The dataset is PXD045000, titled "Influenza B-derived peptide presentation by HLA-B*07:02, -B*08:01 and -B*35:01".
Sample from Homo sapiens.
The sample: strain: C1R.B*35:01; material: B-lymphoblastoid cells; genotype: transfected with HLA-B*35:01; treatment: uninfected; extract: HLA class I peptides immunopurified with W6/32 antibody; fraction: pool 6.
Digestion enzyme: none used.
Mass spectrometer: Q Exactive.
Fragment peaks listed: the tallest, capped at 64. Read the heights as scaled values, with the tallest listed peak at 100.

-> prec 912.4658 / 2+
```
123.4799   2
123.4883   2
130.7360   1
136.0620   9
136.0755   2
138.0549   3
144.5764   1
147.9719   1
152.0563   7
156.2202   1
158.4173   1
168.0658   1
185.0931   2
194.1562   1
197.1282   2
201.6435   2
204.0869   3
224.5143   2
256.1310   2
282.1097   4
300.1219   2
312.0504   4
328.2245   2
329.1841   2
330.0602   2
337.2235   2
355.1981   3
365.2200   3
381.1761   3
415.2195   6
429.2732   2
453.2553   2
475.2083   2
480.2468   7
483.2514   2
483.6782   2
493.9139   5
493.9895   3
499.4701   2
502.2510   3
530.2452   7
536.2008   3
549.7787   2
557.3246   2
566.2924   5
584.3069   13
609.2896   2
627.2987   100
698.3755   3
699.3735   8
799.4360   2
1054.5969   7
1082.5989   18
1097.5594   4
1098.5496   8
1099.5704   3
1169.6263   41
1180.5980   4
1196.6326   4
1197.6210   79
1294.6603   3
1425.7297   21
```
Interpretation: DPSVTQVTRNVPPGLDE 90%
PTMs: none
Elemental formula: C77H126N22O29
Monoisotopic mass: 1822.9061 Da
Mass error: +6.0 ppm
Matched intensity: 67%
Bond coverage: 7 of 16
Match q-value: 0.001
Protein's organism: Homo sapiens
Neutral mass: 1822.917 Da
Explained peaks:
a(2) 185.0931
internal VP 197.1282
b(3)-H2O 282.1097
b(3) 300.1219
internal VTQ 329.1841
internal PPGL 365.2200
b(4)-H2O 381.1761
internal PPGLD 480.2468
y(5) 530.2452
b(10) 2+ 549.7787
y(6)-H2O 609.2896
y(6) 627.2987
y(10) 1097.5594
b(10) 1098.5496
a(11) 1169.6263
b(11)-NH3 1180.5980
y(11) 1196.6326
b(11) 1197.6210
b(12) 1294.6603
y(13) 1425.7297